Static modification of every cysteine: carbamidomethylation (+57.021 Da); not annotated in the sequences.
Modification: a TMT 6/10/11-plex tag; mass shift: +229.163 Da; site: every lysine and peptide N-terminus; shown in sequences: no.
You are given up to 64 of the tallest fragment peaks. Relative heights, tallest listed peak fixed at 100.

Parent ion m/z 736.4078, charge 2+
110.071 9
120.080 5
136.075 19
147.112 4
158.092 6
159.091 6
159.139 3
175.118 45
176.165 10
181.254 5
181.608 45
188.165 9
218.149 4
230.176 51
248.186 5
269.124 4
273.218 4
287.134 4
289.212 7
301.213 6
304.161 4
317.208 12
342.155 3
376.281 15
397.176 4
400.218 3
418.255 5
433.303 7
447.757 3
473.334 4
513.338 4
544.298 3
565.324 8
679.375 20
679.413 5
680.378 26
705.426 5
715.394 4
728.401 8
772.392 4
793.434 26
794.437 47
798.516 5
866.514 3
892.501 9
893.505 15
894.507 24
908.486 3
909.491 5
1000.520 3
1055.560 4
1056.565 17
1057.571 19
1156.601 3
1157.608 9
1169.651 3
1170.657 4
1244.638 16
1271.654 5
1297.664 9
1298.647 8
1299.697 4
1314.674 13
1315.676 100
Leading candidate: STFLDVYIER
Estimated probability: 99%
Mods: only the fixed ones | Chemical formula: C65[13C]4H107N14[15N]O20 | Protein match: Formate acetyltransferase 1 (pflB, P09373) | Residues: 281-290 | Taxon: Escherichia coli
Annotated peaks:
175.12,y1
793.43,b5
679.38,y5
136.08,immonium Y
317.21,b1
892.50,b6
1297.66,b9
565.32,b3
289.21,a1
158.09,y1-NH3
120.08,immonium F
418.26,b2
1055.56,b7
304.16,y2
287.13,y2-NH3
400.22,y3-NH3

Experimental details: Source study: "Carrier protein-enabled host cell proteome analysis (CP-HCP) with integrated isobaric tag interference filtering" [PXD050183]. Biological source: Escherichia coli. The study tests how a high-abundance recombinant protein (BSA) interferes with quantification of E. coli host cell proteins in TMT-multiplexed carrier-proteome experiments. It compares MS2 and MS3 (SPS with real-time search) acquisition methods and introduces an interference detection channel to flag co-isolation and co-fragmentation. Sample details: strain: DH5-alpha; material: cell lysate digest; medium: LB broth. The peptides result from digestion with trypsin. Measured on Orbitrap Fusion (HCD).